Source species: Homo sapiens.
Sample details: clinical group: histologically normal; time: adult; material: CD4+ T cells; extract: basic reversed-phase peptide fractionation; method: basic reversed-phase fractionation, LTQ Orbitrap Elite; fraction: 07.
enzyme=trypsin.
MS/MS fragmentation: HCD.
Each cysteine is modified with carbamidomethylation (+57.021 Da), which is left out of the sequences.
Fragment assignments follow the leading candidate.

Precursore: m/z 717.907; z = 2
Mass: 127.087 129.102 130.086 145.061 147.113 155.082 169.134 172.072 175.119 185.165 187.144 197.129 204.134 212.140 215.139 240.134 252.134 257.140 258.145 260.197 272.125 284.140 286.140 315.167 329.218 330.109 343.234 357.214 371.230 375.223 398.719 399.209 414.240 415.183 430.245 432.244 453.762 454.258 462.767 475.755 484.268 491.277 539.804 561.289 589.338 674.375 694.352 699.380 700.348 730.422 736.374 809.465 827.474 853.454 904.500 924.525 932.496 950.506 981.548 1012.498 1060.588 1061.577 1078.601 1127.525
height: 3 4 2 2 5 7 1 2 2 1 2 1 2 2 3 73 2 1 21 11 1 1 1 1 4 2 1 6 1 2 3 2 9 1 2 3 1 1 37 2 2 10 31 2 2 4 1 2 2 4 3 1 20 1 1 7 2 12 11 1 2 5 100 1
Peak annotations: 147.11 y1 +K, 343.23 y3 +PV, 730.42 y7, 827.47 y8 +P, 414.24 y8(2+), 924.53 y9 +P, 462.77 y9(2+), 981.55 y10 +G, 491.28 y10(2+), 1078.60 y11 +P, 539.80 y11(2+), 589.34 y12(2+) +V, 145.06 b1 +(carb)-T, 258.15 b2 +L, 357.21 b3 +V, 129.10 y1-18, 130.09 y1-17, 809.47 y8-18, 453.76 y9-18(2+), 1060.59 y11-18, 1061.58 y11-17, 240.13 b2-18, 329.22 a3, 127.09 PG-28 internal, 155.08 PG internal, 169.13 VP-28 internal, 197.13 VP internal, 252.13 PGP internal
Putative peptide: (carb)-TLVPGPPGSSRPVK
Match probability: 99%
Could also be: none in contention
Formula: C63H107N19O19
Monoisotopic mass: 1433.7991 Da
Matched intensity: 82%
Cleavages seen: 9 of 13
Source protein: Peptidyl-prolyl cis-trans isomerase FKBP8 (FKBP8, Q14318)
Species: Homo sapiens